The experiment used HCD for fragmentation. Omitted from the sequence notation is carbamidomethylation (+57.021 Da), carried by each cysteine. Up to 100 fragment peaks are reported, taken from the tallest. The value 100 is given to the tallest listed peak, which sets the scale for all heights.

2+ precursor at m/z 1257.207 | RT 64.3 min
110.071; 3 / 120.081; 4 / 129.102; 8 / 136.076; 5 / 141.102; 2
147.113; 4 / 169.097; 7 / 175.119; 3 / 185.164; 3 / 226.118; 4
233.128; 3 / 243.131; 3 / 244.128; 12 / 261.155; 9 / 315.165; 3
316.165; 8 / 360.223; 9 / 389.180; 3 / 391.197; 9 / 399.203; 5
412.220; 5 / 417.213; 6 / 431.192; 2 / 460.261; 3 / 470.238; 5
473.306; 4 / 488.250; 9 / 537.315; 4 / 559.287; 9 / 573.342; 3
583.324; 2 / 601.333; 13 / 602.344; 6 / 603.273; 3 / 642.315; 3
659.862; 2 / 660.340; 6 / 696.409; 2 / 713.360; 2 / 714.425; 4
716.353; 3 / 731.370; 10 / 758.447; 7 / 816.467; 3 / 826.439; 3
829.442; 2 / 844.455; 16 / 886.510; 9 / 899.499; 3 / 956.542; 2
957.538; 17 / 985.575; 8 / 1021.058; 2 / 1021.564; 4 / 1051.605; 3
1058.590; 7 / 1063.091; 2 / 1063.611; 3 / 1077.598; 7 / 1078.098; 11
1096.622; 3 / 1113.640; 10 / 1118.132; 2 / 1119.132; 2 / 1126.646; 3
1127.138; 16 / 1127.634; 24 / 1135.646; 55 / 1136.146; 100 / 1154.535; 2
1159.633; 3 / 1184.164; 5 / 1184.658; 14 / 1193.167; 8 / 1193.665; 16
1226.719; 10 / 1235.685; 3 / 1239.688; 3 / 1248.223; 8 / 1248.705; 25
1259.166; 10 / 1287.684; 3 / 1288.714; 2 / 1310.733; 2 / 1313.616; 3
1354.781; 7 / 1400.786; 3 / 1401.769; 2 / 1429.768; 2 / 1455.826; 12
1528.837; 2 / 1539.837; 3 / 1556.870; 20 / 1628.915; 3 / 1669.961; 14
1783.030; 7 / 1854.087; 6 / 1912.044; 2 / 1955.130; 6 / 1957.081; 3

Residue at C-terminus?
Lysine, written K.

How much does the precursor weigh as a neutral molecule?
Result 2512.399 Da; calc: (m/z − 1.00728) × 2.

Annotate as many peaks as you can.
y1 147.11
y2 261.16
y3 360.22
y4 473.31
y5 602.34
y6 758.45
y7 886.51
y8 985.58
y9 1113.64
y10 1226.72
y11 1354.78
y12 1455.83
y13 1556.87
y14 1669.96
y15 1783.03
y16 1854.09
y17 1955.13
y18^2 1051.61
y20^2 1135.65
y21^2 1193.17
b2 244.13
b4 412.22
b5 559.29
b6 660.34
b7 731.37
b8 844.46
b9 957.54
b10 1058.59
b11 1159.63
b12 1287.68
b13 1400.79
b14 1528.84
b17 1912.04
b17^2 956.54
b18^2 1021.06
b19^2 1077.60
b20^2 1127.14
b21^2 1184.16
y1-H2O 129.10
y9-NH3 1096.62
y13-NH3 1539.84
y19-H2O^2 1078.10
y20-H2O^2 1126.65
y21-NH3^2 1184.66
b2-H2O 226.12
b6-H2O 642.32
b7-H2O 713.36
b8-H2O 826.44
b20-H2O^2 1118.13
p-NH3^2 1248.71
internal PA-CO 141.10
internal PA 169.10
internal EI 243.13
internal PAF 316.17
internal AFTA 391.20
internal PAFT 417.21
internal DPAF 431.19
internal PAFTA 488.25
internal PAFTAL 601.33
Imm-F 120.08
b18^2+i 1021.56
b20^2+i 1127.63
y20^2+i 1136.15
y21^2+i 1193.67

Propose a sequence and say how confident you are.
KDPAFTALLTTQLQVQREIVNK (0.99)